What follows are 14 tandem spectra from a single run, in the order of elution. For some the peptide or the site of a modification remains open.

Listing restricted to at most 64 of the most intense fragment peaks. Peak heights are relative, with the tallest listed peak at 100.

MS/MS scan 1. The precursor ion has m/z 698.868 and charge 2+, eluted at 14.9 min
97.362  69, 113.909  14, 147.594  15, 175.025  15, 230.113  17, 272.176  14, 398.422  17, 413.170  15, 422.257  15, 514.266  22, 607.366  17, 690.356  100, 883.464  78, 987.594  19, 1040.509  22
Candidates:
- RVLGQEAEPGGQR [low]
Assignments: 514.266 [y5]; 690.356 [precursor-NH3++]; 883.464 [b8]

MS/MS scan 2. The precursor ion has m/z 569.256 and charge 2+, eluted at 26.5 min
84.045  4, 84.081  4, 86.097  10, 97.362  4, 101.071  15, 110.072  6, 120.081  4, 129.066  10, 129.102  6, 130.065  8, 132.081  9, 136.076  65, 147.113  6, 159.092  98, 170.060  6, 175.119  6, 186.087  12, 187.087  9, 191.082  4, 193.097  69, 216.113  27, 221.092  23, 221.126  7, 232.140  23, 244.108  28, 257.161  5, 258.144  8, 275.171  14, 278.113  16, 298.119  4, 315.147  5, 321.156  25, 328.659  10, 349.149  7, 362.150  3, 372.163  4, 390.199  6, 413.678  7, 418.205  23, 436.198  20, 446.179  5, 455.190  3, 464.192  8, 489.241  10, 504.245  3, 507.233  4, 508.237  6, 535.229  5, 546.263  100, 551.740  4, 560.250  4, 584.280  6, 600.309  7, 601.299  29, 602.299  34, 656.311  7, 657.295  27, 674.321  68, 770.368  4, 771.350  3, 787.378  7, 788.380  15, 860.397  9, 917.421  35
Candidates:
- GYGWQGAGEGR [high]
Mods: none; Molecular formula: C49H68N16O16; Share of listed intensity explained: 69%; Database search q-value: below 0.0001; Organism: Paracoccus denitrificans
Assignments: 84.045 [imm E-H2O]; 101.071 [imm Q]; 136.076 [imm Y]; 159.092 [imm W]; 175.119 [y1]; 193.097 [a2]; 216.113 [int. GW-CO]; 221.092 [b2]; 232.140 [y2]; 244.108 [int. GW]; 278.113 [b3]; 315.147 [int. WQ]; 328.659 [y7-H2O++]; 418.205 [y4]; 436.198 [a4]; 446.179 [b4-H2O]; 464.192 [b4]; 489.241 [y5]; 546.263 [y6]; 560.250 [precursor-H2O++]; 656.311 [y7-H2O]; 657.295 [y7-NH3]; 674.321 [y7]; 860.397 [y8]; 917.421 [y9]
Likely interfering peptide: AGGYWPNNQK/2 at m/z 567.77, with 129.066 [b2]; 147.113 [y1]; 186.087 [b3]; 275.171 [y2]; 349.149 [b4]; 535.229 [b5]; 600.309 [y5]

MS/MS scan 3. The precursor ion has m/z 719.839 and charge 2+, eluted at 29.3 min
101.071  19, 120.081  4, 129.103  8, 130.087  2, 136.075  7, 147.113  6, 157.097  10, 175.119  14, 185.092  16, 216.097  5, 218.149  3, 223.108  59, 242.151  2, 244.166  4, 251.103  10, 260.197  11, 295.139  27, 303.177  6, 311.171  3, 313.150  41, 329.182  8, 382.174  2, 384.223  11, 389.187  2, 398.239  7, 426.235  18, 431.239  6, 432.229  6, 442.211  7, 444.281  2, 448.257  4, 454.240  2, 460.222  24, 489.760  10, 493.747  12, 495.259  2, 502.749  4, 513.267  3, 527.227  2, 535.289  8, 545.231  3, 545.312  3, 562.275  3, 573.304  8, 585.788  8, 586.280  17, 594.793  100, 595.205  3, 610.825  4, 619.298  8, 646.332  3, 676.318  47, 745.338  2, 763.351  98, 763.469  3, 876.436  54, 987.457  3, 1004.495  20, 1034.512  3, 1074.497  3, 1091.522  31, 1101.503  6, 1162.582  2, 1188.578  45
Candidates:
- SYPSQLSGGMQQR [high]
Mods: none; Molecular formula: C59H95N19O21S; Share of listed intensity explained: 65%; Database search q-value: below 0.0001
Assignments: 101.071 [imm Q]; 136.075 [imm Y]; 157.097 [int. PS-CO]; 175.119 [y1]; 185.092 [int. PS]; 216.097 [int. SQ]; 223.108 [a2]; 242.151 [int. QL]; 251.103 [b2]; 295.139 [int. PSQ-H2O]; 303.177 [y2]; 311.171 [int. SQL-H2O]; 313.150 [int. PSQ]; 329.182 [int. SQL]; 382.174 [y7++]; 426.235 [int. PSQL]; 431.239 [y3]; 493.747 [y9-H2O++]; 502.749 [y9++]; 513.267 [int. PSQLS]; 545.231 [b5-H2O]; 562.275 [y4]; 585.788 [y11-H2O++]; 586.280 [y11-NH3++]; 594.793 [y11++]; 619.298 [y5]; 876.436 [y8]; 987.457 [y9-NH3]; 1004.495 [y9]; 1074.497 [y10-NH3]; 1091.522 [y10]; 1188.578 [y11]

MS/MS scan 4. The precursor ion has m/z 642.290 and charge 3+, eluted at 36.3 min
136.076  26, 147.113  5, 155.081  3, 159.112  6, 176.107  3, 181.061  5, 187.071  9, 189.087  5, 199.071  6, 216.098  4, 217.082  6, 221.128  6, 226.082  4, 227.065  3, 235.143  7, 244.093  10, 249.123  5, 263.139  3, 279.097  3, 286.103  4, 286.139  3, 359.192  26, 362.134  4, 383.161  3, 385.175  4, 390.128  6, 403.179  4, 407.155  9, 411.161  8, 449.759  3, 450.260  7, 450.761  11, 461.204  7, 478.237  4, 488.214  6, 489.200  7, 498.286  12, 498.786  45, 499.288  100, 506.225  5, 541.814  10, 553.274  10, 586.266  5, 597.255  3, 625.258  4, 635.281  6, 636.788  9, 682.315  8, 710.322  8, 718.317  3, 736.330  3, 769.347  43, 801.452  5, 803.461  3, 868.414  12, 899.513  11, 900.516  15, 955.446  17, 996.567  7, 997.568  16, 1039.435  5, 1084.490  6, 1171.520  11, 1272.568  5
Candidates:
- QDYVFTSESVSEGHPDK [high]
Mods: none; Molecular formula: C83H121N21O32; Share of listed intensity explained: 53%; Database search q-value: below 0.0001; Organism: Paracoccus denitrificans
Assignments: 136.076 [imm Y]; 147.113 [y1]; 187.071 [int. EG]; 189.087 [int. TS]; 199.071 [int. SE-H2O]; 216.098 [a2]; 217.082 [int. SE]; 221.128 [int. FT-CO]; 226.082 [b2-H2O]; 227.065 [b2-NH3]; 235.143 [int. YV-CO]; 244.093 [b2]; 249.123 [int. FT]; 263.139 [int. YV]; 279.097 [int. DY]; 359.192 [y3]; 385.175 [y7++]; 390.128 [b3-NH3]; 403.179 [int. SESV]; 407.155 [b3]; 411.161 [int. SEGH]; 478.237 [y4-H2O]; 488.214 [b4-H2O]; 489.200 [b4-NH3]; 506.225 [b4]; 553.274 [y5]; 586.266 [y11++]; 635.281 [b5-H2O]; 636.788 [y12++]; 682.315 [y6]; 710.322 [y13++]; 736.330 [b6-H2O]; 769.347 [y7]; 868.414 [y8]; 955.446 [y9]; 1039.435 [b9-H2O]; 1084.490 [y10]; 1171.520 [y11]; 1272.568 [y12]

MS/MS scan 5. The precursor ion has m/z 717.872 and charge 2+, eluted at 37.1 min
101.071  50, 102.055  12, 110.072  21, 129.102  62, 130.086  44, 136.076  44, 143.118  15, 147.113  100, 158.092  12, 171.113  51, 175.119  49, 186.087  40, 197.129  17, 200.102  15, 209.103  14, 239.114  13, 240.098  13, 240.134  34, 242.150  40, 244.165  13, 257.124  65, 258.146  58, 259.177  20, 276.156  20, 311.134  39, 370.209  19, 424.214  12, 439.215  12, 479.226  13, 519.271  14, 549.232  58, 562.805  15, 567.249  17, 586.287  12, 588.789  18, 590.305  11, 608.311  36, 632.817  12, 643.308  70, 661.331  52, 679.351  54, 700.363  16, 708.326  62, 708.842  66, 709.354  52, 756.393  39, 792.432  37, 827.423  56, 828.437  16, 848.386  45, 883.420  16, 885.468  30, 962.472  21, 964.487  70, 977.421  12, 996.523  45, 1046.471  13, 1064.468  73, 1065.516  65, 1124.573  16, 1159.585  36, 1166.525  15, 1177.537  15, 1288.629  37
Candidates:
- LGAQTHAIGFYEK [high]
Mods: none; Molecular formula: C66H99N17O19; Share of listed intensity explained: 61%; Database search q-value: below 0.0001; Organism: Paracoccus denitrificans
Assignments: 101.071 [imm Q]; 102.055 [imm E]; 110.072 [imm H]; 129.102 [y1-H2O]; 130.086 [y1-NH3]; 136.076 [imm Y]; 143.118 [a2]; 147.113 [y1]; 171.113 [b2]; 200.102 [int. AQ]; 209.103 [int. HA]; 239.114 [int. TH]; 242.150 [b3]; 257.124 [int. GAQ]; 258.146 [y2-H2O]; 276.156 [y2]; 370.209 [b4]; 439.215 [y3]; 586.287 [y4]; 588.789 [y10-NH3++]; 590.305 [b6-H2O]; 608.311 [b6]; 632.817 [y11++]; 643.308 [y5]; 661.331 [y12++]; 679.351 [b7]; 709.354 [precursor-NH3++]; 756.393 [y6]; 792.432 [b8]; 827.423 [y7]; 964.487 [y8]; 996.523 [b10]; 1159.585 [b11]; 1288.629 [b12]

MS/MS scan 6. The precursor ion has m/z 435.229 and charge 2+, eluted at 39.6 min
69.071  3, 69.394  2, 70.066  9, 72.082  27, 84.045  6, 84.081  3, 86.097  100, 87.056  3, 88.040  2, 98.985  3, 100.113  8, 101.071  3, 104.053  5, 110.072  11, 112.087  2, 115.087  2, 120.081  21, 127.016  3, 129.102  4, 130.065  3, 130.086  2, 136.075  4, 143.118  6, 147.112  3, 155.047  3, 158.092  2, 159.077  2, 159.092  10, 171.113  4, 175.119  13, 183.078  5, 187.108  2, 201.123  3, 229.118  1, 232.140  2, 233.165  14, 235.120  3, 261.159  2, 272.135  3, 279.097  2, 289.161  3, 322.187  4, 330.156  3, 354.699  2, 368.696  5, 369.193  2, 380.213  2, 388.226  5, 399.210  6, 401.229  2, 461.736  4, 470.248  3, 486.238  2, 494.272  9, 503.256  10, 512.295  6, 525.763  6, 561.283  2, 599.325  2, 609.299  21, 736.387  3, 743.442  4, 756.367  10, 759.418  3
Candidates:
- IFDYVGR [high]
Mods: none; Molecular formula: C41H60N10O11; Share of listed intensity explained: 55%; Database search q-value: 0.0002; Organism: Paracoccus denitrificans
Assignments: 72.082 [imm V]; 86.097 [imm L/I]; 88.040 [imm D]; 112.087 [imm R-NH3]; 120.081 [imm F]; 136.075 [imm Y]; 158.092 [y1-NH3]; 175.119 [y1]; 232.140 [y2]; 233.165 [a2]; 261.159 [b2]; 279.097 [int. DY]; 494.272 [y4]; 609.299 [y5]; 756.367 [y6]

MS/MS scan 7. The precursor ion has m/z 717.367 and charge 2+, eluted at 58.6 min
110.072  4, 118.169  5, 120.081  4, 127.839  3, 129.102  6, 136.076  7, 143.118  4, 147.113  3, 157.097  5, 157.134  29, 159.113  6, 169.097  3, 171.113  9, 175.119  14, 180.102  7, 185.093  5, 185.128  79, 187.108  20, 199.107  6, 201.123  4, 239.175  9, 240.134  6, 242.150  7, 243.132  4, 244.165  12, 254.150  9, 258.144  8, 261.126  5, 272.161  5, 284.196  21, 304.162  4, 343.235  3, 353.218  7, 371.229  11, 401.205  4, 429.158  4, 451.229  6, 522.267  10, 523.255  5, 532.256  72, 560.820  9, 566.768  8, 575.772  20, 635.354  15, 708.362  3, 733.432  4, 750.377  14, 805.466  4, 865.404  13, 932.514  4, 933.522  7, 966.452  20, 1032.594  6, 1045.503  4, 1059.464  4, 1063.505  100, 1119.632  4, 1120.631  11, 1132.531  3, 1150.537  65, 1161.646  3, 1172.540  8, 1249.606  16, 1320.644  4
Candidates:
- LAVSPTDDLAFER [high]
Mods: none; Molecular formula: C63H100N16O22; Share of listed intensity explained: 80%; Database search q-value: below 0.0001; Organism: Paracoccus denitrificans
Assignments: 120.081 [imm F]; 143.118 [int. AV-CO]; 157.097 [int. SP-CO]; 157.134 [a2]; 159.113 [int. VS-CO]; 169.097 [int. VS-H2O]; 171.113 [int. AV]; 175.119 [y1]; 185.093 [int. SP]; 185.128 [b2]; 187.108 [int. VS]; 199.107 [int. PT]; 240.134 [int. AVS-H2O]; 258.144 [int. AVS]; 284.196 [b3]; 304.162 [y2]; 353.218 [b4-H2O]; 371.229 [b4]; 429.158 [int. PTDD]; 451.229 [y3]; 522.267 [y4]; 523.255 [y9-H2O++]; 532.256 [y9++]; 566.768 [y10-H2O++]; 575.772 [y10++]; 635.354 [y5]; 708.362 [precursor-H2O++]; 750.377 [y6]; 865.404 [y7]; 966.452 [y8]; 1045.503 [y9-H2O]; 1063.505 [y9]; 1132.531 [y10-H2O]; 1150.537 [y10]; 1249.606 [y11]; 1320.644 [y12]
Likely interfering peptide: ASLEVQAGLYGVPK/2 at m/z 716.40, with 147.113 [y1]; 244.165 [y2]; 272.161 [b3]; 343.235 [y3]; 401.205 [b4]; 932.514 [y9]

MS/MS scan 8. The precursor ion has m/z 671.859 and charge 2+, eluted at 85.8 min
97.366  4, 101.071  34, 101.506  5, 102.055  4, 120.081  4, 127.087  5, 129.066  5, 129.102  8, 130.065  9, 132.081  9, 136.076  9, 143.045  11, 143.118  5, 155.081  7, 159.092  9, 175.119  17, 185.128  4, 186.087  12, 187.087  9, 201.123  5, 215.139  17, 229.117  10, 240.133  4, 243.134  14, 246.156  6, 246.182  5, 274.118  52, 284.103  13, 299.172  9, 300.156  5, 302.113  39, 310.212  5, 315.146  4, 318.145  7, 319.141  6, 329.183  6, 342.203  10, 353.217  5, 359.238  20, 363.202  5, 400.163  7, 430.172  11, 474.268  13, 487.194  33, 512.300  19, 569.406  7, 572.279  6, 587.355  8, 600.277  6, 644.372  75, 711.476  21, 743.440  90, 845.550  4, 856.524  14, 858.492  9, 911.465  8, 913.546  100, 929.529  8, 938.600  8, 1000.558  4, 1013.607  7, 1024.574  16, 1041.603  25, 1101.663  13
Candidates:
- DWQGIVGLDLAR [high]
Mods: none; Molecular formula: C60H95N17O18; Share of listed intensity explained: 72%; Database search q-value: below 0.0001; Organism: Paracoccus denitrificans
Assignments: 101.071 [imm Q]; 159.092 [imm W]; 175.119 [y1]; 185.128 [int. LA]; 186.087 [int. QG]; 201.123 [int. LD-CO]; 229.117 [int. LD]; 246.156 [y2]; 274.118 [a2]; 284.103 [b2-H2O]; 299.172 [int. QGI]; 300.156 [int. DLA]; 302.113 [b2]; 315.146 [int. WQ]; 342.203 [int. LDL]; 359.238 [y3]; 430.172 [b3]; 474.268 [y4]; 487.194 [b4]; 512.300 [y10-H2O++]; 572.279 [a5]; 587.355 [y5]; 600.277 [b5]; 644.372 [y6]; 743.440 [y7]; 856.524 [y8]; 913.546 [y9]; 1024.574 [y10-NH3]; 1041.603 [y10]

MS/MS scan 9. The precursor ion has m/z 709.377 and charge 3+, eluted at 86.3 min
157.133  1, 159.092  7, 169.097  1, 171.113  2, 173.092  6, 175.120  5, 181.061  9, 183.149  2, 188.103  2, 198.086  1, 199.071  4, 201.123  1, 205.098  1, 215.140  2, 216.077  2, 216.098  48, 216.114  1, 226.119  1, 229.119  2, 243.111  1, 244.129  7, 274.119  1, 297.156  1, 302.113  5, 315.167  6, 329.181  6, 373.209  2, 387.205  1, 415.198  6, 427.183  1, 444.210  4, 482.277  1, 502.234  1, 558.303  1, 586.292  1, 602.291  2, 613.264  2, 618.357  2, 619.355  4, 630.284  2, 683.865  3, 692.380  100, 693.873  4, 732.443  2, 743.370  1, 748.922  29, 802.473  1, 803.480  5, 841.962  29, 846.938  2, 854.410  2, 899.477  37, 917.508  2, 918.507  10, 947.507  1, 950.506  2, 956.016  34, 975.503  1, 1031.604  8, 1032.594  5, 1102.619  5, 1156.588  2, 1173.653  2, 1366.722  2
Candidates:
- SQIDWIPLSMGAIRPTQGR [fairly high]
Mods: none; Molecular formula: C93H152N28O27S; Share of listed intensity explained: 76%; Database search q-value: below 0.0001; Organism: Paracoccus denitrificans
Assignments: 159.092 [imm W]; 175.120 [y1]; 188.103 [a2]; 198.086 [b2-H2O]; 199.071 [b2-NH3]; 201.123 [int. LS]; 216.098 [b2]; 229.119 [int. ID]; 274.119 [int. DW-CO]; 302.113 [int. DW]; 329.181 [b3]; 415.198 [int. IDW]; 427.183 [b4-NH3]; 444.210 [b4]; 558.303 [y5]; 602.291 [a5]; 613.264 [b5-NH3]; 630.284 [b5]; 683.865 [y13-NH3++]; 692.380 [y13++]; 743.370 [b6]; 748.922 [y14++]; 841.962 [y15++]; 899.477 [y16++]; 947.507 [y17-NH3++]; 956.016 [y17++]; 1156.588 [y11-NH3]; 1366.722 [y13-NH3]

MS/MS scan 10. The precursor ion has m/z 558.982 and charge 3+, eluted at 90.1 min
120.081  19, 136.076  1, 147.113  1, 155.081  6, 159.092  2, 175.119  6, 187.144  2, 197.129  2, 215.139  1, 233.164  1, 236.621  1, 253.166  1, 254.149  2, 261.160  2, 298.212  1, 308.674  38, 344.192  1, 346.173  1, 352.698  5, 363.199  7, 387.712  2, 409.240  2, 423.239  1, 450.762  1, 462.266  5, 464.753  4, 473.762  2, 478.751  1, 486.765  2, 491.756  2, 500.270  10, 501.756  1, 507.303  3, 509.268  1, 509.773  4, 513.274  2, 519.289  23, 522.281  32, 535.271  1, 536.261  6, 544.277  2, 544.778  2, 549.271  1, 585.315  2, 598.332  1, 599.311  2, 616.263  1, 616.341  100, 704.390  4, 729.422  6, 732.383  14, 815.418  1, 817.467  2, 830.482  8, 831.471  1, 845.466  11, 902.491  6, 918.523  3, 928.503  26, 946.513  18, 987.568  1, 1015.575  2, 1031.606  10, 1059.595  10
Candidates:
- LREWFLTLPGVTSR [high]
Mods: none; Molecular formula: C78H123N21O20; Share of listed intensity explained: 75%; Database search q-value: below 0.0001; Organism: Paracoccus denitrificans
Assignments: 120.081 [imm F]; 155.081 [int. PG]; 159.092 [imm W]; 175.119 [y1]; 187.144 [int. LT-CO]; 197.129 [int. LT-H2O]; 215.139 [int. LT]; 233.164 [int. FL-CO]; 253.166 [b2-NH3]; 254.149 [int. PGV]; 261.160 [int. FL]; 308.674 [y6++]; 346.173 [y3-NH3]; 363.199 [y3]; 423.239 [b6++]; 462.266 [y4]; 464.753 [b7-H2O++]; 473.762 [b7++]; 519.289 [y5]; 585.315 [b4]; 598.332 [y6-H2O]; 599.311 [y6-NH3]; 616.341 [y6]; 704.390 [a5]; 729.422 [y7]; 732.383 [b5]; 817.467 [a6]; 845.466 [b6]; 918.523 [a7]; 928.503 [b7-H2O]; 946.513 [b7]; 1031.606 [a8]; 1059.595 [b8]

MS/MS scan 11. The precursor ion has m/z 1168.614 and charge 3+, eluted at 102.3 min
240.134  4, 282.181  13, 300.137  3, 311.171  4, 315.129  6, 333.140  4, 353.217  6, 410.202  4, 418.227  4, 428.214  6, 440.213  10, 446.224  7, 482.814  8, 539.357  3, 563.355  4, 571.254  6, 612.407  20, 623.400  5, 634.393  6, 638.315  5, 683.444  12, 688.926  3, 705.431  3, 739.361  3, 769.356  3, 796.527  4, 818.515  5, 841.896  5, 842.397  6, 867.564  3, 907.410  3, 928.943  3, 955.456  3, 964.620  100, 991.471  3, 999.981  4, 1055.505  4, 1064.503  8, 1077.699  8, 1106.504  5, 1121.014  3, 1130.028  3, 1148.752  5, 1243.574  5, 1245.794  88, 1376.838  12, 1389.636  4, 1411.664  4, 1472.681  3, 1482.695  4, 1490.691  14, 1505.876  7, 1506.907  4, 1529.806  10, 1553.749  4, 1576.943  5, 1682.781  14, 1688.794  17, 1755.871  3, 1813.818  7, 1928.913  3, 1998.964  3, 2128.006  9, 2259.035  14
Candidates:
- LSSSAPEYDRPWTPTPAAAEMPALPAIAPIAALK [high]
Mods: none; Molecular formula: C160H251N39O47S; Share of listed intensity explained: 82%; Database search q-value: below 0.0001; Organism: Paracoccus denitrificans
Assignments: 240.134 [int. PAA]; 282.181 [int. PAL]; 300.137 [int. MPA]; 311.171 [int. PAAA]; 333.140 [int. SSSA]; 353.217 [int. ALPA]; 418.227 [a5]; 428.214 [b5-H2O]; 440.213 [int. PAAAE]; 446.224 [b5]; 482.814 [y10++]; 539.357 [y11++]; 563.355 [int. PALPAI]; 571.254 [int. PAAAEM]; 612.407 [y6]; 623.400 [y13++]; 683.444 [y7]; 688.926 [y14++]; 796.527 [y8]; 867.564 [y9]; 928.943 [b17++]; 955.456 [b18-H2O++]; 964.620 [y10]; 991.471 [b19-NH3++]; 999.981 [b19++]; 1055.505 [b20-H2O++]; 1064.503 [b20++]; 1077.699 [y11]; 1106.504 [b10]; 1121.014 [b21-H2O++]; 1130.028 [b21++]; 1148.752 [y12]; 1245.794 [y13]; 1376.838 [y14]; 1389.636 [b12]; 1472.681 [b13-H2O]; 1490.691 [b13]; 1505.876 [y15]; 1529.806 [y29++]; 1688.794 [b15]; 1998.964 [b19]; 2128.006 [b20]; 2259.035 [b21]

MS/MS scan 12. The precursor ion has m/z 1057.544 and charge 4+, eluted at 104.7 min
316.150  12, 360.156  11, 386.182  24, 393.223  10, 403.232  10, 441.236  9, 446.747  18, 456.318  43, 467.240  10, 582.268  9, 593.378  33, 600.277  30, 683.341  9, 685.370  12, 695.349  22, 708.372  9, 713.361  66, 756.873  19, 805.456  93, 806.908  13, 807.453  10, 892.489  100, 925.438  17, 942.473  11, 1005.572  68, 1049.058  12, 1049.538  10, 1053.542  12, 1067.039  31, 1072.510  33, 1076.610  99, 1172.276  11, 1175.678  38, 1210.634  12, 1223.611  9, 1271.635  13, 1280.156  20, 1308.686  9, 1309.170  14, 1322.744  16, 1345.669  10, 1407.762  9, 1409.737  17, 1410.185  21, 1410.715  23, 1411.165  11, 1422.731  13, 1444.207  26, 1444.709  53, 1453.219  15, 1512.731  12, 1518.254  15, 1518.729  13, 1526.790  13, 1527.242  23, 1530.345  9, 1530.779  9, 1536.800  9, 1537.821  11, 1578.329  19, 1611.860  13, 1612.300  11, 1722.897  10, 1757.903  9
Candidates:
- FHTVDLPDFPTIEVYTTRPDTLMGASFVALSPDHPLVK [high]
Mods: none; Molecular formula: C195H296N46O57S; Share of listed intensity explained: 76%; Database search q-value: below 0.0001; Organism: Paracoccus denitrificans
Assignments: 316.150 [int. TVD]; 360.156 [int. PDF]; 386.182 [b3]; 403.232 [y7++]; 441.236 [int. PTIE]; 446.747 [y8++]; 456.318 [y4]; 467.240 [b4-H2O]; 582.268 [b5-H2O]; 593.378 [y5]; 600.277 [b5]; 683.341 [b12-H2O++]; 685.370 [a6]; 695.349 [b6-H2O]; 713.361 [b6]; 756.873 [b13++]; 805.456 [y7]; 892.489 [y8]; 925.438 [b8]; 1005.572 [y9]; 1067.039 [b18++]; 1072.510 [b9]; 1076.610 [y10]; 1172.276 [y32+++]; 1175.678 [y11]; 1223.611 [b21++]; 1271.635 [b22-NH3++]; 1308.686 [y24++]; 1322.744 [y12]; 1345.669 [b23++]; 1422.731 [y26++]; 1444.207 [b26-H2O++]; 1444.709 [b26-NH3++]; 1453.219 [b26++]; 1512.731 [b13]; 1537.821 [y15]; 1578.329 [y29++]; 1757.903 [y32++]
Likely interfering peptide: HGVVSVEYAPVMELLGLSSK/2 at m/z 1058.06, with 393.223 [b4]; 708.372 [b7]; 942.473 [b9]; 1407.762 [y13]; 1536.800 [y14]; 1722.897 [y16]

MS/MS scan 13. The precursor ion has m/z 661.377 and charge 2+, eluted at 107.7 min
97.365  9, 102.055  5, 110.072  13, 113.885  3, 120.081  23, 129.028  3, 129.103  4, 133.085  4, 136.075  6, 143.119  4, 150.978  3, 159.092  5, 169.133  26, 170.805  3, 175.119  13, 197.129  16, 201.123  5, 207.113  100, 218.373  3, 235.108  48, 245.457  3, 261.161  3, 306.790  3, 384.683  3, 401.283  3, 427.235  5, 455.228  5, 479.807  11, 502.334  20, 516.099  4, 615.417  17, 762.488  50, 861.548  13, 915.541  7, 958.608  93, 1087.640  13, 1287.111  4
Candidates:
- SFEPVFLTLLR [high]
Mods: none; Molecular formula: C64H100N14O16; Share of listed intensity explained: 82%; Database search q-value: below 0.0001; Organism: Paracoccus denitrificans
Assignments: 102.055 [imm E]; 120.081 [imm F]; 169.133 [int. PV-CO]; 175.119 [y1]; 197.129 [int. PV]; 207.113 [a2]; 235.108 [b2]; 261.161 [int. FL]; 401.283 [y3]; 479.807 [y8++]; 502.334 [y4]; 615.417 [y5]; 762.488 [y6]; 861.548 [y7]; 958.608 [y8]; 1087.640 [y9]

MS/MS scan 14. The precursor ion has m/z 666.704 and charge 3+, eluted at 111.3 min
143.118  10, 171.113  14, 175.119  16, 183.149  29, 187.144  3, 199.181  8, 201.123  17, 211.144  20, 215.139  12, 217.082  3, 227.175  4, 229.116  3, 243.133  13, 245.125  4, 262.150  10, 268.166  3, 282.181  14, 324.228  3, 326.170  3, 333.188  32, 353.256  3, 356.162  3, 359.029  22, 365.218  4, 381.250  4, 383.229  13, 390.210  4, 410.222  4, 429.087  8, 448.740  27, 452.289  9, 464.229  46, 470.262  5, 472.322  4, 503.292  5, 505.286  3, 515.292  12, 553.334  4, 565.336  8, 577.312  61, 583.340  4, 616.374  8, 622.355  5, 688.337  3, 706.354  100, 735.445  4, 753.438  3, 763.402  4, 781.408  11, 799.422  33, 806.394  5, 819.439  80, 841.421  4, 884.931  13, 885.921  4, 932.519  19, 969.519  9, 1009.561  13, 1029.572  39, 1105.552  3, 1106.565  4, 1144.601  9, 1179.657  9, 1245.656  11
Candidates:
- VAPLATSITDPLIELMASR [high]
Mods: none; Molecular formula: C88H152N22O28S; Share of listed intensity explained: 77%; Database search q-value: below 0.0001; Organism: Paracoccus denitrificans
Assignments: 143.118 [a2]; 171.113 [b2]; 175.119 [y1]; 183.149 [int. PL-CO]; 187.144 [int. IT-CO]; 199.181 [int. LI-CO]; 201.123 [int. SI]; 211.144 [int. PL]; 215.139 [int. IT]; 217.082 [int. TD]; 227.175 [int. LI]; 243.133 [int. IE]; 245.125 [y2-NH3]; 262.150 [y2]; 268.166 [b3]; 282.181 [int. APL]; 324.228 [int. PLI]; 326.170 [int. DPL]; 333.188 [y3]; 353.256 [a4]; 381.250 [b4]; 383.229 [int. PLAT]; 410.222 [y7++]; 452.289 [b5]; 464.229 [y4]; 470.262 [int. PLATS]; 515.292 [y9++]; 553.334 [b6]; 577.312 [y5]; 622.355 [b7-H2O]; 688.337 [y6-H2O]; 706.354 [y6]; 735.445 [b8-H2O]; 819.439 [y7]; 932.519 [y8]; 969.519 [b10]; 1029.572 [y9]; 1144.601 [y10]; 1179.657 [b12]; 1245.656 [y11]

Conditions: The specimen is from Paracoccus denitrificans SD1. The sample: material: cells. The protease here was trypsin. The instrument in this experiment was Orbitrap Exploris 480; ions were fragmented by HCD.